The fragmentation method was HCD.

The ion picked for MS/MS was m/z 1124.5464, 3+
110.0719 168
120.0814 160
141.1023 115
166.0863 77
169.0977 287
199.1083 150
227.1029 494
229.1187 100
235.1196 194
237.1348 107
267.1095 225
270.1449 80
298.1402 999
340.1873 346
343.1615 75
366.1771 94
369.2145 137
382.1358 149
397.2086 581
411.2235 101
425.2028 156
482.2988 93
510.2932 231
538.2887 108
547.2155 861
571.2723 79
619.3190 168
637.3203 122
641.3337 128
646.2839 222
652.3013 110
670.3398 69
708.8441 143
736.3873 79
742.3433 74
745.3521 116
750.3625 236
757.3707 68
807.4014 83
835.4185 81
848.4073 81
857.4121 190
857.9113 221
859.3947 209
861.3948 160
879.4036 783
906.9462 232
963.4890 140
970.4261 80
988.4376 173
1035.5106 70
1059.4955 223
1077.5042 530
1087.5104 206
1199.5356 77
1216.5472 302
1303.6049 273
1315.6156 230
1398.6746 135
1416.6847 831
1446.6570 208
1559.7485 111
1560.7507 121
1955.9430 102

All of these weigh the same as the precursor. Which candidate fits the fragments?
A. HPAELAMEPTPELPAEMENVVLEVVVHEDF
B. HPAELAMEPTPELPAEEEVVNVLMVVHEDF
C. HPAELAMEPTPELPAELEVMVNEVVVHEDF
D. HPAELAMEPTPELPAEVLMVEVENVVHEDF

Candidate D: HPAELAMEPTPELPAEVLMVEVENVVHEDF.

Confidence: confident, 99%
Assigned peaks:
| m/z | ion |
|---|---|
| 110.0719 | immonium H |
| 120.0814 | immonium F |
| 141.1023 | internal PA-CO |
| 166.0863 | y1 |
| 169.0977 | internal PA |
| 199.1083 | internal PT |
| 227.1029 | internal EP |
| 229.1187 | internal EV |
| 235.1196 | b2 |
| 237.1348 | internal VH |
| 267.1095 | internal HE |
| 298.1402 | internal PAE |
| 340.1873 | internal PEL |
| 343.1615 | internal VEN |
| 366.1771 | internal VHE |
| 382.1358 | internal HED |
| 397.2086 | internal PAEV |
| 411.2235 | internal PAEL |
| 425.2028 | internal EPTP |
| 510.2932 | internal PAEVL |
| 538.2887 | internal PTPEL |
| 547.2155 | y4 |
| 619.3190 | b6 |
| 637.3203 | internal PELPAE |
| 641.3337 | internal PAEVLM |
| 646.2839 | y5 |
| 652.3013 | b12++ |
| 708.8441 | b13++ |
| 745.3521 | y6 |
| 750.3625 | b7 |
| 757.3707 | b14++ |
| 848.4073 | b16-H2O++ |
| 857.4121 | b16++ |
| 857.9113 | b16++ isotope |
| 859.3947 | y7 |
| 861.3948 | b8-H2O |
| 879.4036 | b8 |
| 906.9462 | b17++ |
| 963.4890 | b18++ |
| 970.4261 | y8-H2O |
| 988.4376 | y8 |
| 1059.4955 | b10-H2O |
| 1077.5042 | b10 |
| 1087.5104 | y9 |
| 1216.5472 | y10 |
| 1303.6049 | b12 |
| 1315.6156 | y11 |
| 1398.6746 | b13-H2O |
| 1416.6847 | b13 |
| 1446.6570 | y12 |
| 1559.7485 | y13 |
| 1560.7507 | y28-NH3++ |
| 1955.9430 | y17 |